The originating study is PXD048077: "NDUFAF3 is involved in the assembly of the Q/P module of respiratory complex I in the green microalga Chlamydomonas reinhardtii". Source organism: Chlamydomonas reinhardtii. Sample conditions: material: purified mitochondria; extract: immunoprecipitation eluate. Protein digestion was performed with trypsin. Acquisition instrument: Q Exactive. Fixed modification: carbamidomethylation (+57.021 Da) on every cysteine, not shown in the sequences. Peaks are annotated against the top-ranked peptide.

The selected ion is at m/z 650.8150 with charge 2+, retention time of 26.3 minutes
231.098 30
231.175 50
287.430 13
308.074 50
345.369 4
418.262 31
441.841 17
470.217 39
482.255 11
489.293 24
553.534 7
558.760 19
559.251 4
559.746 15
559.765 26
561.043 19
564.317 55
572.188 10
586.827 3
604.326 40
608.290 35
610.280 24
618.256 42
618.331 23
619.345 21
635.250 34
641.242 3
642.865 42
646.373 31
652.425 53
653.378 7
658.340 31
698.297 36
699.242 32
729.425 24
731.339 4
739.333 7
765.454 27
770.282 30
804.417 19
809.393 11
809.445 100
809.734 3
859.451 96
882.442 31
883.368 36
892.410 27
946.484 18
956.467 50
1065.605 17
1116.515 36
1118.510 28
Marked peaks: 418.262 y4 | 558.760 y9++ | 646.373 y6 | 770.282 b6 | 809.445 y7 | 883.368 b7 | 956.467 y8 | 1116.515 y9
Candidate: AICM(ox)YDIVTAK (0.99)
Modifications: oxidation on M4; Formula: C56H93N13O18S2; Explained intensity: 23%; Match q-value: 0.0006; From protein: HIG1 domain-containing protein (CHLRE_02g112650v5, A0A2K3E357); Organism: Chlamydomonas reinhardtii; Measured neutral mass: 1299.615 Da